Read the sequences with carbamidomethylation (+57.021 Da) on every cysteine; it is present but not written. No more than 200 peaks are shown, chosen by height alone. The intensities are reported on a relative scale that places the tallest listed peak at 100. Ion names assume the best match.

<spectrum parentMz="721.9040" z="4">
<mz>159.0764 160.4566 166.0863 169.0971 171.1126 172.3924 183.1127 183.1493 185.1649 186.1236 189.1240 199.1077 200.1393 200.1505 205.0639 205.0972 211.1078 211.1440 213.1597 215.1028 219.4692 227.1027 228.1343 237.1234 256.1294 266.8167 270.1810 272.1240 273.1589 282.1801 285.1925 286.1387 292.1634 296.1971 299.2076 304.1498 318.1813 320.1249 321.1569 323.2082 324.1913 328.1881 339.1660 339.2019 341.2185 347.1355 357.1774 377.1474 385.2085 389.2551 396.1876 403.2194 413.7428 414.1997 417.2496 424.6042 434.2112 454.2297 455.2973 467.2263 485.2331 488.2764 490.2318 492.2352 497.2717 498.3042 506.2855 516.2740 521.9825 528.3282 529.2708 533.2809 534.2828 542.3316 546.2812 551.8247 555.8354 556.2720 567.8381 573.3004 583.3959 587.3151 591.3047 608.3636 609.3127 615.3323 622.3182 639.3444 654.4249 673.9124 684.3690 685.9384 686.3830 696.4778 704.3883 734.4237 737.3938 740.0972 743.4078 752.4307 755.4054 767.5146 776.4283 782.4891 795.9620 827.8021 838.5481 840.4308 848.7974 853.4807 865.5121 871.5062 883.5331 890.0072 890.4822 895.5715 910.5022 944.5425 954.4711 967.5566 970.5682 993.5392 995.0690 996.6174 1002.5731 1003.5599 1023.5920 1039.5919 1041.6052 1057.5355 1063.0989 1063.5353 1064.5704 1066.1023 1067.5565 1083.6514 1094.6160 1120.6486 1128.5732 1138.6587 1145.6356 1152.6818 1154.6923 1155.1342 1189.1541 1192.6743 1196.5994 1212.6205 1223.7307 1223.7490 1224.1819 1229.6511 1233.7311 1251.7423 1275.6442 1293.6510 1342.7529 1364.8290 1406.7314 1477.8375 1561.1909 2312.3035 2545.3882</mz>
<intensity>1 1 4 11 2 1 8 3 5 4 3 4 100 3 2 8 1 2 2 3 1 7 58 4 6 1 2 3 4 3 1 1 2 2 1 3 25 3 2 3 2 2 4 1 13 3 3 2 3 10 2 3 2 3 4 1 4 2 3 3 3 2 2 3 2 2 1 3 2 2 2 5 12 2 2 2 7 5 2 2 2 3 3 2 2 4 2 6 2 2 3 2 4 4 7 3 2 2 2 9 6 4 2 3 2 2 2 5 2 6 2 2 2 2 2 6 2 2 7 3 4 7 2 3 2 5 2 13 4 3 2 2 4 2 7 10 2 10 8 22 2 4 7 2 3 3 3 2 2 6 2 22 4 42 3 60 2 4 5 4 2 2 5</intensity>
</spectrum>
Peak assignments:
200.1393 a2
1293.6510 y12
228.1343 b2
1229.6511 y12-CH4SO
341.2185 b3
534.2828 y10^2+
1067.5565 y10
954.4711 y9
256.1294 internal-PAS
639.3444 internal-PELNGK
1406.7314 y13
840.4308 y8
1003.5599 y10-CH4SO
339.1660 internal-ELN-H2O
166.0863 y1
237.1234 y2
282.1801 internal-IPA
1196.5994 y11
485.2331 internal-PASTGA
323.2082 b3-H2O
357.1774 internal-ELN
1275.6442 y12-H2O
414.1997 internal-ELNG
324.1913 b3-NH3
1224.1819 y25^2+
2312.3035 y24-CH4SO
776.4283 y8-CH4SO
1066.1023 y21^2+
995.0690 y19^2+
454.2297 internal-PELN
848.7974 y26^3+
1094.6160 y22^2+
377.1474 internal-TGM(+15.99)A
211.1078 b2-NH3
299.2076 internal-KAV
285.1925 internal-VGK
Possible identities:
- NIIPASTGAAKAVGKVIPELNGKLTGM(+15.99)AF: 0.90
PTMs: oxidation on M27; Precursor mass error: -0.8 ppm; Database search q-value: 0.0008; Measured neutral mass: 2883.587 Da; Stretches of unproven order: N1-I2, A5-T7, K11-V16, G22-M27

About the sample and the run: The sample originates from Caenorhabditis elegans. The digest was prepared with chymotrypsin.